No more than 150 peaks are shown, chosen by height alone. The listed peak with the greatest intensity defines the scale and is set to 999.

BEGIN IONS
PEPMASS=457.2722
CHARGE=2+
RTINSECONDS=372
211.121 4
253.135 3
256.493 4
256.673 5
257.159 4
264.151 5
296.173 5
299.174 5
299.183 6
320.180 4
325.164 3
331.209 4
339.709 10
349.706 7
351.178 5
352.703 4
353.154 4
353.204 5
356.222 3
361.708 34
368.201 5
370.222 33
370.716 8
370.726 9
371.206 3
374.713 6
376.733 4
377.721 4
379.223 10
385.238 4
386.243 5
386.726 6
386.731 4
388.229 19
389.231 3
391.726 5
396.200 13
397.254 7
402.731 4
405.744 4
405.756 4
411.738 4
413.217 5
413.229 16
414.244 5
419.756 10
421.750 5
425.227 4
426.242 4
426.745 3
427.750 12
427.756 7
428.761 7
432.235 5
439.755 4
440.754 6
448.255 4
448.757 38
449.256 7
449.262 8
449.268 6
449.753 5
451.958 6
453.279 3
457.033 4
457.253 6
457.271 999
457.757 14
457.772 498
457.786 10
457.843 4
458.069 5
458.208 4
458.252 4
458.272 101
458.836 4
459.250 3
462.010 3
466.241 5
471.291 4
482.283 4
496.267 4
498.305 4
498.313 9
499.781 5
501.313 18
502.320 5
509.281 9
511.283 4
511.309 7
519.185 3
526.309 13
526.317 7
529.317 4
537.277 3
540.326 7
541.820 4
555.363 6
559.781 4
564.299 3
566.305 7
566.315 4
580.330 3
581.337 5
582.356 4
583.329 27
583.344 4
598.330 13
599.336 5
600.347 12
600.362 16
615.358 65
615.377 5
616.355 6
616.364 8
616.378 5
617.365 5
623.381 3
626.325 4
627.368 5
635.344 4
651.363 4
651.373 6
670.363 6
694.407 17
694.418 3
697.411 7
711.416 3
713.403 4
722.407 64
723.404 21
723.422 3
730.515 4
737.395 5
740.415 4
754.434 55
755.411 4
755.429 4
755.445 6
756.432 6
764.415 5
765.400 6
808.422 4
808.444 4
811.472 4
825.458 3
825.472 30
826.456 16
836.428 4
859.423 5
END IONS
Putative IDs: {"AARNLGRVG": 0.99}
Modified residues: none
Formula: C37H68N16O11
Calculated monoisotopic mass: 912.5253 Da
Protein's organism: Mus musculus
Observed mass: 912.530 Da
Residues the ladder does not order: A2-R3
Assignments:
b3 299.18
y3 331.21
b7-NH3++ 361.71
b7++ 370.22
b7++ iso1 370.73
y4-NH3 371.21
y7-NH3++ 377.72
y4 388.23
y4 iso1 389.23
b4-NH3 396.20
b4 413.23
b8++ 419.76
y8++ 421.75
precursor-NH3++ 448.76
precursor-NH3++ iso1 449.26
precursor-NH3++ iso1 449.26
precursor-NH3++ iso2 449.75
precursor++ 457.27
precursor++ iso1 457.77
a5 498.31
y5 501.31
y5 iso1 502.32
b5-NH3 509.28
b5 526.31
b6-NH3 566.31
b6 583.33
y6-NH3 598.33
y6-NH3 iso1 599.34
y6 615.36
y6 iso1 616.36
y6 iso2 617.37
b7-NH3 722.41
b7-NH3 iso1 723.40
y7-NH3 754.43
y8-NH3 825.47

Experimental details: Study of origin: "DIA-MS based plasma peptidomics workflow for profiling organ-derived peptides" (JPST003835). This sample is of Mus musculus origin. Sample details: material: liver; extract: endogenous peptide extract. The peptides under study were measured in the absence of a protease digestion step. What were the spectra measured on? timsTOF HT.